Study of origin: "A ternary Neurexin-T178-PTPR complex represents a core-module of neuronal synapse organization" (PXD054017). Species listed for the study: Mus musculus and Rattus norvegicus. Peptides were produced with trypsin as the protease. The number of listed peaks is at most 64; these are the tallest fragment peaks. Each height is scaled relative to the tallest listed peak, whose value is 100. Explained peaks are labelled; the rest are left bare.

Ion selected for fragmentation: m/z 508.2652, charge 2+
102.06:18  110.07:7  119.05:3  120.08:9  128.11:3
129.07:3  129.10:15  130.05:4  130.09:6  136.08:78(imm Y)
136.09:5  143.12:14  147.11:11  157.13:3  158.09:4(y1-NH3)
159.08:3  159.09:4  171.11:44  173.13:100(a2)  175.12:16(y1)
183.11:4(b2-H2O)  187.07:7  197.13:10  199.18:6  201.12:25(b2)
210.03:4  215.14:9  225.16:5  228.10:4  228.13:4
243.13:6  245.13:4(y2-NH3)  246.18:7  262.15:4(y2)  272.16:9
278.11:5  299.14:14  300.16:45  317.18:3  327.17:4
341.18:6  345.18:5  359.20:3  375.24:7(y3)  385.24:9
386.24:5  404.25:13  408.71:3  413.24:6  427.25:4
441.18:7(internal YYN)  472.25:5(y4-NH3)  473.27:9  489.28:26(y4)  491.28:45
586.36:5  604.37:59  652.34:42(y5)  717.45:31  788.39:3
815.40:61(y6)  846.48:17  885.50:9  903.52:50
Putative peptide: SLYYNISR
How sure: 0.99
Modifications: none | Chemical formula: C46H70N12O14 | Calculated mass: 1014.5134 Da | Mass error: +2.4 ppm | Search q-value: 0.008 | Neutral mass: 1014.516 Da | Order taken from the database: S1-L2
Probable second peptide in the scan: LGEIISGTVK, charge 2, m/z 508.80; its peaks: y1 147.11, b2 171.11, y2 246.18, b3 300.16, y4 404.25, b4 413.24, y5 491.28, y6 604.37, y7 717.45, y9 903.52